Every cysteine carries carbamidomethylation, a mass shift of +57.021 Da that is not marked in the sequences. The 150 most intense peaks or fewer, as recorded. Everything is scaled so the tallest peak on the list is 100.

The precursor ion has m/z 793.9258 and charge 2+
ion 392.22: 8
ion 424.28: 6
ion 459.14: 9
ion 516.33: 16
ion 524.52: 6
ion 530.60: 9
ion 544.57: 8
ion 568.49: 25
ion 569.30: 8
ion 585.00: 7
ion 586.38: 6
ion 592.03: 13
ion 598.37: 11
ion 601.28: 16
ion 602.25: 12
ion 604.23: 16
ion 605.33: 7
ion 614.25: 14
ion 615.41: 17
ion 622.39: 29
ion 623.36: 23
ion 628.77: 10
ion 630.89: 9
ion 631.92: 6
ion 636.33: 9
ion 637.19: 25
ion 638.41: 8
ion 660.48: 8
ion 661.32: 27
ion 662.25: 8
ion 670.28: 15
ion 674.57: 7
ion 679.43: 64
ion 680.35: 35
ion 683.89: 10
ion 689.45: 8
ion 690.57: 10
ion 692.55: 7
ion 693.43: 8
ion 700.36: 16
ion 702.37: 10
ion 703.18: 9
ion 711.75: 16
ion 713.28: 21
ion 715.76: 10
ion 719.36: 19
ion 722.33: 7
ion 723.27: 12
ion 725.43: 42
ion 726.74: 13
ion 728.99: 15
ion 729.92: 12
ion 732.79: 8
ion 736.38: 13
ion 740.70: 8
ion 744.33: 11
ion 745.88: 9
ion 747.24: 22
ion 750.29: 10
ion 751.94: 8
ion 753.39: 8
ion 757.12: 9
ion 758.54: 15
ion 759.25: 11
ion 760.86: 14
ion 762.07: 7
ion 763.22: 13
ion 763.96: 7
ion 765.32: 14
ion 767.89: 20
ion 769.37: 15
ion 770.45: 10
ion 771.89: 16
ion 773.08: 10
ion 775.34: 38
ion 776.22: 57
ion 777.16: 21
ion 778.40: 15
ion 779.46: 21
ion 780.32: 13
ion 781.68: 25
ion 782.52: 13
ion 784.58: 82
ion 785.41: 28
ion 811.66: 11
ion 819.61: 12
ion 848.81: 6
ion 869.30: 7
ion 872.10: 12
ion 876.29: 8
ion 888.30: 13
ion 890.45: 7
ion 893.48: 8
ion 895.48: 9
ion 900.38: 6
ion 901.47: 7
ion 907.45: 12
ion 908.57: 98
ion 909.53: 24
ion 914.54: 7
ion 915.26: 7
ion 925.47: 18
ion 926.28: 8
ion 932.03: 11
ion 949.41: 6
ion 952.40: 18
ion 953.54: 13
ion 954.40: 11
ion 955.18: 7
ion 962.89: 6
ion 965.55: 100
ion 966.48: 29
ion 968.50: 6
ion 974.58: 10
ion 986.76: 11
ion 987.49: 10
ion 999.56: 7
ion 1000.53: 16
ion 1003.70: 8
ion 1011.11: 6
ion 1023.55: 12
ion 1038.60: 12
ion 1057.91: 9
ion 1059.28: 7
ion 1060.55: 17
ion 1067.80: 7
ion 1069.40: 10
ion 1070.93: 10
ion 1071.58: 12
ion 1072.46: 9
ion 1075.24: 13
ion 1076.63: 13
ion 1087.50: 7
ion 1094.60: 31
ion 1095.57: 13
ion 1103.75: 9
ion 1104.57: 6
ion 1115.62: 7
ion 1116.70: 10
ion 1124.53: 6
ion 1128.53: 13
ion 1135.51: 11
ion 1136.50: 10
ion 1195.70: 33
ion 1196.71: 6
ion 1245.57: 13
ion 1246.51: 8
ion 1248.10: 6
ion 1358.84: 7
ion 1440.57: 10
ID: VEYTEGPPLAAGGVVK, almost certain
Mods: none
Theoretical neutral mass: 1585.8352 Da
Matched intensity: 34%
Backbone bonds with an ion: 8 of 15
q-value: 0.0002
Observed mass: 1585.837 Da
Residues whose order the peaks leave open: V1-E2, P8-L9, G12-K16
Assigned peaks: 601.28 [y7], 811.66 [y9], 908.57 [y10], 965.55 [y11], 1094.60 [y12], 1195.70 [y13], 598.37 [y13^2], 1358.84 [y14], 392.22 [b3], 622.39 [b5], 679.43 [b6], 776.22 [b7], 1128.53 [b11], 1076.63 [y12-18], 604.23 [b5-18], 661.32 [b6-18], 968.50 [b9-18], 784.58 [precursor-18^2], 605.33 [b5-18+i], 680.35 [b6+i], 777.16 [b7+i], 909.53 [y10+i], 966.48 [y11+i], 1095.57 [y12+i], 1196.71 [y13+i]

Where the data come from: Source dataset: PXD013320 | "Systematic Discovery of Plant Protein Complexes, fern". The sample was sourced from Ceratopteris richardii. Sample details: run type: fraction series; material: frond extract; extract: native extract, size exclusion chromatography. Digestion enzyme: trypsin. Note that the instrument was Orbitrap Fusion. Fragments were measured at unit resolution, so match them within 0.5 m/z.